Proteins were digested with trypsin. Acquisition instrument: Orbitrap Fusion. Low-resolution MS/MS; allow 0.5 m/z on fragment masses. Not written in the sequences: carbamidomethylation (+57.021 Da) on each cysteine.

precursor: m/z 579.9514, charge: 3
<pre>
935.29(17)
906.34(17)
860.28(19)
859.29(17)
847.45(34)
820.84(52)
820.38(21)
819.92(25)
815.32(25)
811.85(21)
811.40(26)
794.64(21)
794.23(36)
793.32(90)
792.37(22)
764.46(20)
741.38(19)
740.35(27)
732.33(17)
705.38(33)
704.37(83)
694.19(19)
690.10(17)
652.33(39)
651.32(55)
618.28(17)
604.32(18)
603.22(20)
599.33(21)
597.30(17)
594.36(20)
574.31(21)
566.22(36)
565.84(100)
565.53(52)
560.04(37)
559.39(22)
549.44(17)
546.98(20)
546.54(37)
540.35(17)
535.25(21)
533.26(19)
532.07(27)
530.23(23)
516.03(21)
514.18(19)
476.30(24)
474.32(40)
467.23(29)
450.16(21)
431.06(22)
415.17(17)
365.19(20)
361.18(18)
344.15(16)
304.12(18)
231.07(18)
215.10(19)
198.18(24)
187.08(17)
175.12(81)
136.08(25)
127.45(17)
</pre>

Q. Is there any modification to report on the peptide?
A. No, nothing to report.

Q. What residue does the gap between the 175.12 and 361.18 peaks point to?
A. The step is 186.06; tryptophan (W) has residue mass 186.08 and matches it.

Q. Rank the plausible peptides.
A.
#1 VCDRFDLQTEIWR	high

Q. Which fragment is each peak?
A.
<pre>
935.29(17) [?]
906.34(17) [b7+]
860.28(19) [?]
859.29(17) [?]
847.45(34) [?]
820.84(52) [?]
820.38(21) [?]
819.92(25) [y12++]
815.32(25) [?]
811.85(21) [?]
811.40(26) [?]
794.64(21) [?]
794.23(36) [b6+ isotope]
793.32(90) [b6+]
792.37(22) [?]
764.46(20) [?]
741.38(19) [?]
740.35(27) [y11++]
732.33(17) [?]
705.38(33) [y5+ isotope]
704.37(83) [y5+]
694.19(19) [?]
690.10(17) [?]
652.33(39) [?]
651.32(55) [?]
618.28(17) [?]
604.32(18) [?]
603.22(20) [y4+]
599.33(21) [?]
597.30(17) [?]
594.36(20) [?]
574.31(21) [?]
566.22(36) [?]
565.84(100) [?]
565.53(52) [?]
560.04(37) [?]
559.39(22) [b9-H2O++]
549.44(17) [?]
546.98(20) [?]
546.54(37) [?]
540.35(17) [?]
535.25(21) [?]
533.26(19) [?]
532.07(27) [?]
530.23(23) [?]
516.03(21) [?]
514.18(19) [b4-NH3+]
476.30(24) [?]
474.32(40) [y3+]
467.23(29) [?]
450.16(21) [?]
431.06(22) [?]
415.17(17) [?]
365.19(20) [?]
361.18(18) [y2+]
344.15(16) [?]
304.12(18) [?]
231.07(18) [?]
215.10(19) [?]
198.18(24) [?]
187.08(17) [?]
175.12(81) [y1+]
136.08(25) [?]
127.45(17) [?]
</pre>

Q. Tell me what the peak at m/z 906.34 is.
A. m/z 906.34 is due to b7+, that is, the first 7 residues (VCDRFDL), charge 1+.